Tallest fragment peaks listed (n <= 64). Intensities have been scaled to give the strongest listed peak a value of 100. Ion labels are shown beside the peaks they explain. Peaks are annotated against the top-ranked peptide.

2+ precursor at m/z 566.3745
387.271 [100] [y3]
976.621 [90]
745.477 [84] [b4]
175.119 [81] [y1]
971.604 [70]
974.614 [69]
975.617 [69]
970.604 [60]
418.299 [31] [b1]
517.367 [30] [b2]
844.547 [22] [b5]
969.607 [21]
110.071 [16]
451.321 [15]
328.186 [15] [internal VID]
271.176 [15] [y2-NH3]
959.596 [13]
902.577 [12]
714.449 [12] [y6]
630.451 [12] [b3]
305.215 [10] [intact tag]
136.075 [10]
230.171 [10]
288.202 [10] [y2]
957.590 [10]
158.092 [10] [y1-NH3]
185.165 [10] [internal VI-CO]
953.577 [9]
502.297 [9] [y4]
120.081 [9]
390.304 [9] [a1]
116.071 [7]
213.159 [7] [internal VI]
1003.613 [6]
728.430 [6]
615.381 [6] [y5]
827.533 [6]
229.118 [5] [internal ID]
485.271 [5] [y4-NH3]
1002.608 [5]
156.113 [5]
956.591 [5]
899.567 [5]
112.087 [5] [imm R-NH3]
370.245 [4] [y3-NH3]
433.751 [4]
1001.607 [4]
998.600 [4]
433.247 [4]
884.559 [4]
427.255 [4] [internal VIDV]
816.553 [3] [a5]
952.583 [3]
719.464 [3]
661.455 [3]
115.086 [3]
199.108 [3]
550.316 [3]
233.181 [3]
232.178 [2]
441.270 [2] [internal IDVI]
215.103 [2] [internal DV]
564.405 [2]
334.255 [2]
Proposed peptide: (tmtpro)-LVIDVIR 98%
Monoisotopic mass: 1130.7348 Da
Species: Homo sapiens

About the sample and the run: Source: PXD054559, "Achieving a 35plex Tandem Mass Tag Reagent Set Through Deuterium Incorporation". Sample organism: Homo sapiens. Peptides were generated by digestion with trypsin. Precursors were fragmented using HCD.